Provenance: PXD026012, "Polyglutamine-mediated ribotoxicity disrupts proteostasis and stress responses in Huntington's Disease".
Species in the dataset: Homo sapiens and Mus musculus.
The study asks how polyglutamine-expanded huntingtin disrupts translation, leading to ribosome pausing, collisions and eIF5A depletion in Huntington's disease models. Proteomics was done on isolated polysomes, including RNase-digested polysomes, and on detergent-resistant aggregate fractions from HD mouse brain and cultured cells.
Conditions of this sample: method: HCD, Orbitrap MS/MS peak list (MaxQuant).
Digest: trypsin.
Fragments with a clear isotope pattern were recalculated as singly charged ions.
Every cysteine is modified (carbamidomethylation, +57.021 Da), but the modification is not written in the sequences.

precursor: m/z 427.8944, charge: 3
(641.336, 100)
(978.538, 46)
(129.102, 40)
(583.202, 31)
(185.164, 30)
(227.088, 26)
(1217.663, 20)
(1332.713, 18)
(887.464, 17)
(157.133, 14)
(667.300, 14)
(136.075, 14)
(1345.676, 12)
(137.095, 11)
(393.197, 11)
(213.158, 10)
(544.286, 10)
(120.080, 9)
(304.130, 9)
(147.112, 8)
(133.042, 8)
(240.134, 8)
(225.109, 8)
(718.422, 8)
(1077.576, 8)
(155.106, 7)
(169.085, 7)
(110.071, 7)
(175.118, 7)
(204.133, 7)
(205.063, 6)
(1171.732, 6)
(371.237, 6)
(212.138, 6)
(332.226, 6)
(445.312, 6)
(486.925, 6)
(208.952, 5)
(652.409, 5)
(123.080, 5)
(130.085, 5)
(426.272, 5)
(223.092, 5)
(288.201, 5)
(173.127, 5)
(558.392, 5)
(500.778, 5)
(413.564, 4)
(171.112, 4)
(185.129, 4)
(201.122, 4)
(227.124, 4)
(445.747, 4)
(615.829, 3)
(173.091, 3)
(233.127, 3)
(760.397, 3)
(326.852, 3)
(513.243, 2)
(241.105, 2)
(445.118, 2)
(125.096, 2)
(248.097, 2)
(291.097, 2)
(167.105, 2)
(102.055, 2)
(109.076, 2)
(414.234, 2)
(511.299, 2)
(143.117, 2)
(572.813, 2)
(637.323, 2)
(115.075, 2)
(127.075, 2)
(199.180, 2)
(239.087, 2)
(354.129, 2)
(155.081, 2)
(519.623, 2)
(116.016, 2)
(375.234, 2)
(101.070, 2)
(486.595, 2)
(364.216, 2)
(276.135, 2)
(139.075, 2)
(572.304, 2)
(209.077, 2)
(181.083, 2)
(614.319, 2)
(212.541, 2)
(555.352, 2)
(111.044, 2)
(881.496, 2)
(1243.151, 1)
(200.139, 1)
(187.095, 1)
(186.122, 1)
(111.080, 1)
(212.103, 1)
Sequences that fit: {"M[Oxidation]GVPYCIIKGK": "99%"}
Mass error: -0.6 ppm | Explained intensity: 38% | Backbone bonds with an ion: 8 of 10 | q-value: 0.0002 | Observed mass: 1280.661 Da | Residues whose order the peaks leave open: M1-G2, P4-Y5
Fragment matches: 129.102: y_1-18, 130.085: y_1-17, 133.042: immonium C(cam), 136.075: immonium Y, 147.112: y_1, 186.122: y_2-18, 204.133: y_2, 205.063: b_2, 240.134: b_3-64, 276.135: a_3, 304.130: b_3, 326.852: y_8^3, 332.226: y_3, 445.312: y_4, 558.392: y_5, 641.336: p^2, 718.422: y_6, 978.538: y_8